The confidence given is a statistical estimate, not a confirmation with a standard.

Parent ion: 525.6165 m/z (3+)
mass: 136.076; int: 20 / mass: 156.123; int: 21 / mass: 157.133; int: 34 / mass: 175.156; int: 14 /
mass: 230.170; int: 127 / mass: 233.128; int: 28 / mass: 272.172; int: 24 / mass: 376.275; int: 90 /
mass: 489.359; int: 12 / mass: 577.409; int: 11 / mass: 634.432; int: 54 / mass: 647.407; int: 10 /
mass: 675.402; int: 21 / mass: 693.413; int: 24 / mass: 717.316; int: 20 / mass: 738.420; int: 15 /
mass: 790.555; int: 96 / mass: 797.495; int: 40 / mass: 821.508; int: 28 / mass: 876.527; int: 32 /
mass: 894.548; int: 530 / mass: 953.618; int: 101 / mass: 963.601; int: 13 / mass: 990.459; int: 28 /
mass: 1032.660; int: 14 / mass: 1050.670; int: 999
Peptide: SSDRVDGPASNLK[TMT6plex]
Probability: 80%
Observed mass: 1573.828 Da
Labelled peaks:
cleaved tag	230.17
y1	376.28
y2	489.36
b7	717.32

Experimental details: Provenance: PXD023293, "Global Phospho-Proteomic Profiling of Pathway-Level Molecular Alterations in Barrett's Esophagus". The sample originates from Homo sapiens. The sample: material: esophageal biopsy; multiplexed: Barrett's esophagus, paired adjacent normal and non-Barrett's control biopsies. The peptides result from digestion with trypsin. These spectra were measured on Q Exactive HF-X. The peak lists were processed by MaxQuant, which moves fragments of known charge to their 1+ m/z.